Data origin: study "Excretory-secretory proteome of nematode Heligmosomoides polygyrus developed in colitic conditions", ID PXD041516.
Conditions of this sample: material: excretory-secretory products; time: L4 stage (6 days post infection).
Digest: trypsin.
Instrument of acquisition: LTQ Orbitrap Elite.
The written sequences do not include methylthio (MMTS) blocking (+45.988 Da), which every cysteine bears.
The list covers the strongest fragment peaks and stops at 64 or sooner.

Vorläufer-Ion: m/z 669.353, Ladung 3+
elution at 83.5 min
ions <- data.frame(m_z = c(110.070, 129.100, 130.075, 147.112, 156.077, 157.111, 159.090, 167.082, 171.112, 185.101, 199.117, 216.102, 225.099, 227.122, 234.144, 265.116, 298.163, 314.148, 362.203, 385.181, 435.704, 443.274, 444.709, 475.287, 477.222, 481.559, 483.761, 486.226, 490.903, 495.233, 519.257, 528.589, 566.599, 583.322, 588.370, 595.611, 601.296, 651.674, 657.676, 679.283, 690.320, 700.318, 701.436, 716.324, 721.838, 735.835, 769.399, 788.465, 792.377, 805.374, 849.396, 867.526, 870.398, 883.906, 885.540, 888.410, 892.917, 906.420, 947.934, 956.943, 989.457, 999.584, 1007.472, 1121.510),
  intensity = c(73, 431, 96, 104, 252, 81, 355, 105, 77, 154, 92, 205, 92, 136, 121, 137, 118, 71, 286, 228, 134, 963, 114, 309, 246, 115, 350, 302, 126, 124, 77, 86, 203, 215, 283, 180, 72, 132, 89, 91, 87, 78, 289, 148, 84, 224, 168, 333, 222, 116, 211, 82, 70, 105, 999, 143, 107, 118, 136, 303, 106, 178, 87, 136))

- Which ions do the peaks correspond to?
  147.112 y1, 234.144 y2, 265.116 a2, 362.203 y4, 443.274 y9^2, 444.709 b8-H2O^2, 475.287 y5, 495.233 b9-H2O^2, 588.370 y6, 601.296 b5-H2O, 716.324 b6-H2O, 805.374 b7, 867.526 y9-H2O, 885.540 y9, 888.410 b8-H2O, 906.420 b8, 989.457 b9-H2O, 999.584 y10, 1007.472 b9, 1121.510 b10

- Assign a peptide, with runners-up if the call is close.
  EYKPTDATTNPSLILGASK
Certainty: near certain

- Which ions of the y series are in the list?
  y1, y2, y4, y5, y6, y9 and y10.

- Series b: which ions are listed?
  b7, b8, b9 and b10.